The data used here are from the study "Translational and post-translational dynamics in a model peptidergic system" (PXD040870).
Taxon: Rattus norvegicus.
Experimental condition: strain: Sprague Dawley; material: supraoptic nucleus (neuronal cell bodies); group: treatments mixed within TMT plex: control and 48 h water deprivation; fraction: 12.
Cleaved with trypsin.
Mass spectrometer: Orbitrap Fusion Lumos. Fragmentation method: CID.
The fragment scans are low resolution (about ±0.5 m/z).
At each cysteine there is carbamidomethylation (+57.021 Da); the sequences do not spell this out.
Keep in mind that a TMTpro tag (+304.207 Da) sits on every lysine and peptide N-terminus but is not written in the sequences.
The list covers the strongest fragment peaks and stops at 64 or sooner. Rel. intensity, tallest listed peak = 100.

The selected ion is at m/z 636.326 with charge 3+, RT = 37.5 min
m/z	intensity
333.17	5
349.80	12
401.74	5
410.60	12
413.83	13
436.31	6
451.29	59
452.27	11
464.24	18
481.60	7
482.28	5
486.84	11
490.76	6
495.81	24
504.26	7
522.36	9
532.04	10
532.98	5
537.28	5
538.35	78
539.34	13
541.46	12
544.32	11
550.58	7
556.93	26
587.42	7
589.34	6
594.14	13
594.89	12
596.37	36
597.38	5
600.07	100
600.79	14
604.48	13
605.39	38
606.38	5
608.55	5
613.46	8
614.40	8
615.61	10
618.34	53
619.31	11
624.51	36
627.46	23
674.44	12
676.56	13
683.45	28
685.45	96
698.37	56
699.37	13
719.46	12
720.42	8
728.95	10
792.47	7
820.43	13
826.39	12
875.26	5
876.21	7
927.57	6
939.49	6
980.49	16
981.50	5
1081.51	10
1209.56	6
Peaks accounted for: y1 +K = 451.29 | y2 +S = 538.35 | y3 +C = 698.37 | y3(2+) = 349.80 | y4 +Q = 826.39 | y4(2+) = 413.83 | y5 +T = 927.57 | y5(2+) = 464.24 | y6(2+) +C = 544.32 | b3 +AGA = 504.26 | b5 +TN = 719.46 | b6 +T = 820.43 | b6(2+) = 410.60 | b7 +C = 980.49 | b7(2+) = 490.76 | b8 +T = 1081.51 | b8(2+) = 541.46 | b9 +Q = 1209.56 | b10(2+) +C = 685.45 | b4-18 = 587.42 | b6-18(2+) = 401.74 | b9-18(2+) = 596.37 | b4 or b9(2+) = 605.39 | b11(2+) or y10-18(2+) = 728.95 | y1 iso1 = 452.27 | y2 iso1 = 539.34 | y3 iso1 = 699.37 | b7 iso1 = 981.50
Top hit: AGATNTCTQCSK
Reliability: almost certain
Formula: C64[13C]14H133N19[15N]4O27S2
Explained intensity: 53%
Protein match: Spermatogenesis-associated protein 2 (Spata2, Q66HP6)
Residues: 457-468
Organism: Rattus norvegicus
Observed mass: 1905.956 Da
Order not fixed by the main ion series: A1-A3, T4-N5